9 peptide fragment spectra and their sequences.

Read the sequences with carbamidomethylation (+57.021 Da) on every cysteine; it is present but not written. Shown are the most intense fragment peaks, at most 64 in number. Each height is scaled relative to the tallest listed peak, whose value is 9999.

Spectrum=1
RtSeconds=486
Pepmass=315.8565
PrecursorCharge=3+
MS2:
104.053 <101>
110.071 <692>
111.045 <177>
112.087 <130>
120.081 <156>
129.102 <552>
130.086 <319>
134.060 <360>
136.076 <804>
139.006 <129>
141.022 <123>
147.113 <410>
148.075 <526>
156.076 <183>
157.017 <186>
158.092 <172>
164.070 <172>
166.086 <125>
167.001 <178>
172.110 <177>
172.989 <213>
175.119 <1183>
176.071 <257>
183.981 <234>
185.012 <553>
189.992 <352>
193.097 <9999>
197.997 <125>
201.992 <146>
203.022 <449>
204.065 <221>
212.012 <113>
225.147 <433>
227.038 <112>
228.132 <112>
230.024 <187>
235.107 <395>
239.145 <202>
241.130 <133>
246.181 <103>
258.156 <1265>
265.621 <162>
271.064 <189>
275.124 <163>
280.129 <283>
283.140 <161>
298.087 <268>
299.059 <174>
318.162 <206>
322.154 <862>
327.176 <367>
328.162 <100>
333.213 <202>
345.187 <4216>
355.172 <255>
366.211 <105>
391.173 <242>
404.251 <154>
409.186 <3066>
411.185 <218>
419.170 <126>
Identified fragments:
y1 +K: 147.11
y2 +V: 246.18
y3 +S: 333.21
y4 +A: 404.25
y7++ +PGM: 345.19
b2++ +KK: 129.10
y1-NH3: 130.09
imm(M): 104.05
Suggested sequence: KKPGMASVK (prob. 0.95)
Calculated mass: 944.5477 Da
Matched intensity: 18%

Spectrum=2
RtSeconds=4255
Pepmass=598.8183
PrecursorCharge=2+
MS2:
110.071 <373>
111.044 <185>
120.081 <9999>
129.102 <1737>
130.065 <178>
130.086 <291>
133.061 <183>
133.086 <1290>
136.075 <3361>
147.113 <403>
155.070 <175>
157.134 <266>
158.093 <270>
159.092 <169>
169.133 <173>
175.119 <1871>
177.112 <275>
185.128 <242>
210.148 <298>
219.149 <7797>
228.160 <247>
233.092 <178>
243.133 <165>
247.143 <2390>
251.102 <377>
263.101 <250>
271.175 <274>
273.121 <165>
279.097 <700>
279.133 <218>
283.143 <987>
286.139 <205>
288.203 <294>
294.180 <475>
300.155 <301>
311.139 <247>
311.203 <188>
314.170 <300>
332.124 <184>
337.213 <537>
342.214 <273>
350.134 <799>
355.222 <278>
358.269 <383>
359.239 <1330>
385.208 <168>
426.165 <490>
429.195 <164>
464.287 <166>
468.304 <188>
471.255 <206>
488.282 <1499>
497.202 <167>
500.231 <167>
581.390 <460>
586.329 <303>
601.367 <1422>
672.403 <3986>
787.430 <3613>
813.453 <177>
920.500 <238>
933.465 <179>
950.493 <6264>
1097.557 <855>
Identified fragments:
y1 +R: 175.12
y2 +L: 288.20
y3 +A: 359.24
y4 +E: 488.28
y5 +I: 601.37
y6 +A: 672.40
y7 +D: 787.43
y8 +Y: 950.49
y9 +F: 1097.56
b2 +VF: 247.14
y1-NH3: 158.09
y2-NH3: 271.18
y3-NH3: 342.21
y4-NH3: 471.26
y8-NH3: 933.47
a2: 219.15
int(AI-CO): 157.13
int(AI): 185.13
int(IE): 243.13
int(YD-CO): 251.10
int(YD): 279.10
int(FY-CO): 283.14
int(DAI): 300.16
int(FY): 311.14
int(AIE): 314.17
int(YDA): 350.13
int(AIEA): 385.21
int(FYD): 426.17
int(DAIE): 429.20
int(FYDA): 497.20
imm(F): 120.08
imm(Y): 136.08
Suggested sequence: VFYDAIEALR (prob. 0.99)
Calculated mass: 1195.6237 Da
Matched intensity: 83%

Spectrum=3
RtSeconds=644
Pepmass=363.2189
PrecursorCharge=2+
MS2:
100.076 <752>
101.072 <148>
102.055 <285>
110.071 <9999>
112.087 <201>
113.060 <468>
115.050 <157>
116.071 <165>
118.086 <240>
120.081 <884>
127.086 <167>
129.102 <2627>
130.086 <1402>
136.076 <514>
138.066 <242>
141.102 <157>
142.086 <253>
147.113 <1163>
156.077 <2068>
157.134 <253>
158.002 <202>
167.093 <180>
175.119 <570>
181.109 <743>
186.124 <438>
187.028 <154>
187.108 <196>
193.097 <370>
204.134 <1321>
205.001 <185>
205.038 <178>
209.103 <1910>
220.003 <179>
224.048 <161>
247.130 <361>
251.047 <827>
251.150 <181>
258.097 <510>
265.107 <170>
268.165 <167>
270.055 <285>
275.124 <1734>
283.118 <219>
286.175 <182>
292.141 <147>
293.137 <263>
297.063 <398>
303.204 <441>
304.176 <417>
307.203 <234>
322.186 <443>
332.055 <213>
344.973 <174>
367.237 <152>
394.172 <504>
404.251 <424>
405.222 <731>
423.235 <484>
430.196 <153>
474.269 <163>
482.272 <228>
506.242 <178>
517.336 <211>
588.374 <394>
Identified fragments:
y1 +K: 147.11
y2 +G: 204.13
y3 +V: 303.20
y4 +T: 404.25
y5 +I: 517.34
y6 +A: 588.37
b2 +HA: 209.10
b3 +I: 322.19
b4 +T: 423.24
y1-H2O: 129.10
y1-NH3: 130.09
y2-H2O: 186.12
y2-NH3: 187.11
y3-NH3: 286.18
b3-H2O: 304.18
b4-H2O: 405.22
a2: 181.11
imm(H): 110.07
Suggested sequence: HAITVGK (prob. 0.99)
Calculated mass: 724.4232 Da
Matched intensity: 59%

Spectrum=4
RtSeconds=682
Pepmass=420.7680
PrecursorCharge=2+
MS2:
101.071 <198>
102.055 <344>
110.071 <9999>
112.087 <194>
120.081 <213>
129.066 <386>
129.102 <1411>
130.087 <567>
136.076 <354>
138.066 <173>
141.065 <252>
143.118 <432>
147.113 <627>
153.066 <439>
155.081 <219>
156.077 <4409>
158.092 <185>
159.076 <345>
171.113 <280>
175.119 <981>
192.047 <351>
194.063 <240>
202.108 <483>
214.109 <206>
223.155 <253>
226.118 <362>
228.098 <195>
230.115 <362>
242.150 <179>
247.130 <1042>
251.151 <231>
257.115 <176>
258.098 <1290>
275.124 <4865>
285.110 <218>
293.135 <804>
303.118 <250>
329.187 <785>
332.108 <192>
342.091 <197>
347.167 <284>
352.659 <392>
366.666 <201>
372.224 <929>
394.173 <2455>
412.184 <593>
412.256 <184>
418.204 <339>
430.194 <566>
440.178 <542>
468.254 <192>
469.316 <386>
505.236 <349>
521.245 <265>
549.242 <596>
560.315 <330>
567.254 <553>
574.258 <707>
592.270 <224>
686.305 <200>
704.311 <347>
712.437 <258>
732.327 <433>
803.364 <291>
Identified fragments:
y1 +K: 147.11
y3 +PQ: 372.22
y7: 712.44
b5: 469.32
y1-H2O: 129.10
y1-NH3: 130.09
precursor-NH3++: 412.26
imm(Q): 101.07
Suggested sequence: KGAIVPQK (prob. 0.90)
Calculated mass: 839.5229 Da
Matched intensity: 10%

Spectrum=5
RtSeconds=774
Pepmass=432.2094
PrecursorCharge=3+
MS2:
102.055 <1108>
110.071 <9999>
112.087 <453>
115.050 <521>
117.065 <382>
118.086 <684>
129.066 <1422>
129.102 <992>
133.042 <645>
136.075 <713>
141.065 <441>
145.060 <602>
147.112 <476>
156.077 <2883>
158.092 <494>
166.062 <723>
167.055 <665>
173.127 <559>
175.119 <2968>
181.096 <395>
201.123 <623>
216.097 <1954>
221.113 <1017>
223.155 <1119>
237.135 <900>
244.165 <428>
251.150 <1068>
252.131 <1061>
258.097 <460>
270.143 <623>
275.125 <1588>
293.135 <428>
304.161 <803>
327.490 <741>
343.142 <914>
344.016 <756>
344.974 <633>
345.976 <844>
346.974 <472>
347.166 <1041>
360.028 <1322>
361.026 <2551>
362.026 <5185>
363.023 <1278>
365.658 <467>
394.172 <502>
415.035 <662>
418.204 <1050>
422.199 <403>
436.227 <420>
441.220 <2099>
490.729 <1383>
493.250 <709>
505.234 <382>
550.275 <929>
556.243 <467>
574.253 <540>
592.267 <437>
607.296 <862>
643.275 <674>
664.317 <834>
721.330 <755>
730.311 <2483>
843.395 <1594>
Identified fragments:
y1 +R: 175.12
y2 +E: 304.16
y3 +H: 441.22
y3++: 221.11
y4 +D: 556.24
y5 +S: 643.28
y6 +S: 730.31
y6++: 365.66
y7 +L: 843.40
y7++: 422.20
y8++ +H: 490.73
y8+++: 327.49
b2 +TN: 216.10
y1-NH3: 158.09
imm(E): 102.06
imm(H): 110.07
imm(R-NH3): 112.09
Suggested sequence: TNVHLSSDHER (prob. 0.99)
Calculated mass: 1293.6062 Da
Matched intensity: 40%

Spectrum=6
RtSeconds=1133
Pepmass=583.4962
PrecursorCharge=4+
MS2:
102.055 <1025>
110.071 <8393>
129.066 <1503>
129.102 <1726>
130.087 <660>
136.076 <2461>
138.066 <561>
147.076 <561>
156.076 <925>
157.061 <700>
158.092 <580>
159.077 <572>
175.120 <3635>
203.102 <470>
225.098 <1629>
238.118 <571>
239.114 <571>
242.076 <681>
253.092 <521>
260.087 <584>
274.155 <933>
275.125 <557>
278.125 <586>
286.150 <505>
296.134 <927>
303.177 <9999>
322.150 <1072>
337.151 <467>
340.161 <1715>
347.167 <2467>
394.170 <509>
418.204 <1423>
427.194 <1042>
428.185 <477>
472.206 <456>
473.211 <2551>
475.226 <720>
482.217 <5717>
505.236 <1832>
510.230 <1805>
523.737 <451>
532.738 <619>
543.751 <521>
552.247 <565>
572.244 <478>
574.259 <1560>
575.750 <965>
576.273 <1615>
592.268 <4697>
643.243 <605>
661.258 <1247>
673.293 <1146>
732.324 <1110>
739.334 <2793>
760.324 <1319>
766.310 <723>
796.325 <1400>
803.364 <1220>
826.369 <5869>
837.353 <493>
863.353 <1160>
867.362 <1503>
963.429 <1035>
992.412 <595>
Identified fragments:
y1 +R: 175.12
y3 +GD: 347.17
y4 +Y: 510.23
y5 +Y: 673.29
y5++: 337.15
y6 +S: 760.32
b3 +GSD: 260.09
y1-NH3: 158.09
b3-H2O: 242.08
imm(E): 102.06
imm(H): 110.07
imm(Y): 136.08
Suggested sequence: GSDLKDDNAHHDHESYYGDR (prob. 0.90)
Calculated mass: 2329.9584 Da
Matched intensity: 25%

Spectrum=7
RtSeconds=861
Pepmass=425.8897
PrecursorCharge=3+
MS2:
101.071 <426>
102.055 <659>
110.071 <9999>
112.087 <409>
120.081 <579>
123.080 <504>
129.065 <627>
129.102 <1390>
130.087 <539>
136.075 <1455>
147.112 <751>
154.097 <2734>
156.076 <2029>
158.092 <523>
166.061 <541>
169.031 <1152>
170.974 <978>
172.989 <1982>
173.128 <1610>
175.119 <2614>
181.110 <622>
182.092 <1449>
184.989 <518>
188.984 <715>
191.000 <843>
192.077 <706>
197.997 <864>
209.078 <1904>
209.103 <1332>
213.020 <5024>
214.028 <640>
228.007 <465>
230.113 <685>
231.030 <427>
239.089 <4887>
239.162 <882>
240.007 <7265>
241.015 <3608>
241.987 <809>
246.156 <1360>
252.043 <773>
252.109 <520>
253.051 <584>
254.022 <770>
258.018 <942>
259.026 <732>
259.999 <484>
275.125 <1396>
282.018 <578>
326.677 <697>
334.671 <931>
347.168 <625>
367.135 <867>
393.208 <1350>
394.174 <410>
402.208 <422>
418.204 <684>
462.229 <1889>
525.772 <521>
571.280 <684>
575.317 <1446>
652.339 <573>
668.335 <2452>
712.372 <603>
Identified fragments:
y1 +R: 175.12
y2 +A: 246.16
y4 +SE: 462.23
y5 +I: 575.32
y6 +H: 712.37
y10+++: 402.21
b2 +AH: 209.10
y1-NH3: 158.09
y9-NH3++: 525.77
a2: 181.11
imm(Q): 101.07
imm(E): 102.06
imm(H): 110.07
imm(R-NH3): 112.09
Suggested sequence: AHQQVHISEAR (prob. 0.99)
Calculated mass: 1274.6480 Da
Matched intensity: 26%

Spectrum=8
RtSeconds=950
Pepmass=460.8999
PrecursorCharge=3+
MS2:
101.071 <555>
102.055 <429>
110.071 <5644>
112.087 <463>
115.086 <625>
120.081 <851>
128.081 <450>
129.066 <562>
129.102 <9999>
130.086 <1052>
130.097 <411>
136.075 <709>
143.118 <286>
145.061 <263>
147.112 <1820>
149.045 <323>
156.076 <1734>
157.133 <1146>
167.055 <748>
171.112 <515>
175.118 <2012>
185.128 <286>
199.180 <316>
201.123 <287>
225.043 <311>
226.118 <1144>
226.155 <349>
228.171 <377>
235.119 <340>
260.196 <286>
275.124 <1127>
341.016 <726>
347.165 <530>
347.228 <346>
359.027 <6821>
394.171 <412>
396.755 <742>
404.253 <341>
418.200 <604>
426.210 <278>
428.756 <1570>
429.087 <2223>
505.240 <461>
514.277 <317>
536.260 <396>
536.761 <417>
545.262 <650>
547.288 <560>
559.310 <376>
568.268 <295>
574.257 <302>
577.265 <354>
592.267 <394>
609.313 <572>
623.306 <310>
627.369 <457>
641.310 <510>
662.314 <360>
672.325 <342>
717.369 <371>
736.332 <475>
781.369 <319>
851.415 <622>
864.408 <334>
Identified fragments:
y1 +K: 147.11
y2 +L: 260.20
y3 +S: 347.23
y5 +M(ox)E: 623.31
y7 +GT: 781.37
y10++ +PQM(ox): 577.27
y11++ +K: 641.31
b2 +VK: 228.17
y1-H2O: 129.10
y1-NH3: 130.09
y5-CH4SO: 559.31
y8-CH4SO: 864.41
y10-CH4SO++: 545.26
y11-CH4SO++: 609.31
imm(Q): 101.07
imm(E): 102.06
Suggested sequence: VKPQM(ox)GTM(ox)ESLK (prob. 0.90)
Calculated mass: 1379.6789 Da
Matched intensity: 31%

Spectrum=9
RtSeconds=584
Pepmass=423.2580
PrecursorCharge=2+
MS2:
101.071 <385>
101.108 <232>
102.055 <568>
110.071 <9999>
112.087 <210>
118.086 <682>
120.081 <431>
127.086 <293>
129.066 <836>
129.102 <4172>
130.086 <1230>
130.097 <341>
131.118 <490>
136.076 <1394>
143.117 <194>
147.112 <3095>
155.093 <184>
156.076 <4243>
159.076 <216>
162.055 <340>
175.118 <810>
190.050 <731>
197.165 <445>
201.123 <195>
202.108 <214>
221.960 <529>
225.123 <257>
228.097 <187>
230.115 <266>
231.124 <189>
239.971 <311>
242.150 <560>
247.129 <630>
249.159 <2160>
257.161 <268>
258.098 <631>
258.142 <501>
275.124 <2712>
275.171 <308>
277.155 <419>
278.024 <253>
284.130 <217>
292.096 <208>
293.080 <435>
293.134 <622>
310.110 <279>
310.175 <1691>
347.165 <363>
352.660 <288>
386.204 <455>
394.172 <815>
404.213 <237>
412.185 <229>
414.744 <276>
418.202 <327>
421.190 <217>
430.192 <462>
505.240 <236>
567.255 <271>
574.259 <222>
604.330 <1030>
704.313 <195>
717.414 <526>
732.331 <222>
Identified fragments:
y1 +K: 147.11
y2 +Q: 275.17
y3 +E: 404.21
y5 +TV: 604.33
y6 +I: 717.41
y1-H2O: 129.10
y1-NH3: 130.09
y2-H2O: 257.16
y2-NH3: 258.14
y3-H2O: 386.20
a1: 101.11
precursor-NH3++: 414.74
imm(Q): 101.07
imm(E): 102.06
Suggested sequence: KITVEQK (prob. 0.98)
Calculated mass: 844.5018 Da
Matched intensity: 26%

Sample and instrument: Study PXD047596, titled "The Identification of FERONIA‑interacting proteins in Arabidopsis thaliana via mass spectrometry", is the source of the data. The sample was obtained from Arabidopsis thaliana. Immunoprecipitated proteins on beads denatured in GdmCl, filter-aided trypsin digestion, C18 StageTip desalting; nanoLC C18 90 min gradient, Orbitrap data-dependent top-20 HCD MS/MS. Digestion protease: trypsin. Instrument: Q Exactive HF-X (fragmentation by HCD).